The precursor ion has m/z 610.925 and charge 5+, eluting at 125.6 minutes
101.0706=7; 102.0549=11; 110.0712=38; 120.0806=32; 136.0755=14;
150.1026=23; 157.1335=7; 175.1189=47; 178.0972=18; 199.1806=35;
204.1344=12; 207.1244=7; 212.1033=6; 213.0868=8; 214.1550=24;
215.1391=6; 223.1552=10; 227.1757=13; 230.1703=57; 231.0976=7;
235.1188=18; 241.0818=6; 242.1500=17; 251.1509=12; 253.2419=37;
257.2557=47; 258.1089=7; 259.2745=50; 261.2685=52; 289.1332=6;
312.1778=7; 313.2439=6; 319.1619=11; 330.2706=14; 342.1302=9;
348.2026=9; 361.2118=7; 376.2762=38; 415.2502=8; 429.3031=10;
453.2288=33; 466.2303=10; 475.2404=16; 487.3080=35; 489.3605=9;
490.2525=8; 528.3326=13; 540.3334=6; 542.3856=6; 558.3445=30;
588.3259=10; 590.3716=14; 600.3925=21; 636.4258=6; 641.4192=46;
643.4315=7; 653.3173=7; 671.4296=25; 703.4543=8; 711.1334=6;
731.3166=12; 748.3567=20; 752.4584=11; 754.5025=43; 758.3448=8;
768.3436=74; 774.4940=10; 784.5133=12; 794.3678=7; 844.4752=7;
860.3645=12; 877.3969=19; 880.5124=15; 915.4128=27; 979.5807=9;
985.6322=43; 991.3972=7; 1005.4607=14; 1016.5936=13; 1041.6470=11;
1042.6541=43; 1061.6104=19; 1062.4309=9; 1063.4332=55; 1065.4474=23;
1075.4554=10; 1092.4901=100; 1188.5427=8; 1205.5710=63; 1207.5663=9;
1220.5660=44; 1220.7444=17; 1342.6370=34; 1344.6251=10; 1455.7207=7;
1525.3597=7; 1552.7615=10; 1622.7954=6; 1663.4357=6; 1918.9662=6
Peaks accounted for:
ion	m/z
Imm-Q	101.0706
Imm-E	102.0549
Imm-H	110.0712
Imm-Y	136.0755
y1	175.1189
a2	199.1806
b2	227.1757
whole tag	230.1703
y2	312.1778
int. PLH	348.2026
y3	475.2404
int. EK(tmt)A-H2O	540.3334
int. K(tmt)AL	542.3856
int. EK(tmt)A	558.3445
y4	588.3259
int. LEK(tmt)	600.3925
int. LEK(tmt)A	671.4296
y5	748.3567
b5	784.5133
y6-NH3	860.3645
y6	877.3969
y7	1005.4607
y8-NH3	1075.4554
y8	1092.4901
y9-NH3	1188.5427
y9	1205.5710
y10	1342.6370
y11	1455.7207
y12	1552.7615
Peptide: ILEK(tmt)ALQETENPLHISQEC(cam)LYHR 0.99
Modified residues: a TMT 6/10/11-plex tag on K4 and carbamidomethylation on C19
Elemental formula: C131[13C]4H217N36[15N]O41S
Theoretical neutral mass: 3049.5858 Da
Share of listed intensity explained: 34%
Protein: Tektin (MGAL_10B026084, A0A8B6GHQ1)

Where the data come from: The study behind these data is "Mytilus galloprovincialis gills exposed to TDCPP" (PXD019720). The sample was obtained from Mytilus galloprovincialis. Sample conditions: run type: fraction series; material: gills; mixed conditions: control, solvent control (acetone) and TDCPP 10 µg/L at 7 and 28 days; extract: high pH reversed-phase peptide fraction; fraction: fraction 4. The peptides result from digestion with trypsin. The instrument was LTQ Orbitrap Elite.